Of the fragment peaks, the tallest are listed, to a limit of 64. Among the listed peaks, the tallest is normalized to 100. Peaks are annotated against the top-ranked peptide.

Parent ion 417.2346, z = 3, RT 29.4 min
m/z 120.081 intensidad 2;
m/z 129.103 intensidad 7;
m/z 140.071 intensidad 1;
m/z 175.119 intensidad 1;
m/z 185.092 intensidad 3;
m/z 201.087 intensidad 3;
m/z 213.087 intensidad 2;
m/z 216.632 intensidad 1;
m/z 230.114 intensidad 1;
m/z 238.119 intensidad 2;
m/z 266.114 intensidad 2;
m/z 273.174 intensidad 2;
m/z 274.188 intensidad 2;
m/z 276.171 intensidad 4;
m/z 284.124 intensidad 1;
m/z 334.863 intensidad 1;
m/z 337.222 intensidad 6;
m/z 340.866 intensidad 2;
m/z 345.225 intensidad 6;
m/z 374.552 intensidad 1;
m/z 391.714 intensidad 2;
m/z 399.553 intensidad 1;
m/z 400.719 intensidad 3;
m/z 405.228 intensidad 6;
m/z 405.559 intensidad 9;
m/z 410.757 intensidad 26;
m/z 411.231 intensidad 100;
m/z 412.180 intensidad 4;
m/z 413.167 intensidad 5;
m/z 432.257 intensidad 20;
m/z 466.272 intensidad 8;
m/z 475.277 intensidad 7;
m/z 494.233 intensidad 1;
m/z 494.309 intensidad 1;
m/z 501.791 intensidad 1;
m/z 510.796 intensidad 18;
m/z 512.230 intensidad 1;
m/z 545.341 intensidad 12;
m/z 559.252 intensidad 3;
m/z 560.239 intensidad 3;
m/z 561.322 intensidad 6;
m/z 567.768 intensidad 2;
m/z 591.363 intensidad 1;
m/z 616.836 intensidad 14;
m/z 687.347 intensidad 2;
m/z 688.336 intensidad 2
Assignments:
120.08: F immonium
175.12: y1
201.09: AE internal
213.09: b2-NH3
216.63: y4²⁺
230.11: b2
273.17: y5²⁺
274.19: y2
276.17: FK internal
284.12: b3-NH3
337.22: y6²⁺
340.87: y9³⁺
345.23: y3
374.55: y10³⁺
400.72: b7-H2O²⁺
410.76: y7²⁺
411.23: p-H2O³⁺
412.18: b4-H2O
413.17: b4-NH3
432.26: y4
466.27: y8-H2O²⁺
475.28: y8²⁺
501.79: y9-H2O²⁺
510.80: y9²⁺
545.34: y5
559.25: b5-H2O
560.24: b5-NH3
561.32: y10²⁺
687.35: b6-H2O
688.34: b6-NH3
Proposed peptide: QTAEFKLSAVR (0.99)
Modified residues: none | Calculated mass: 1248.6826 Da | Cleavages seen: 10 of 10 | Stretches of unproven order: none

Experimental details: Sample details: run type: standard. The fragments were produced by HCD. The peptides are synthetic standards.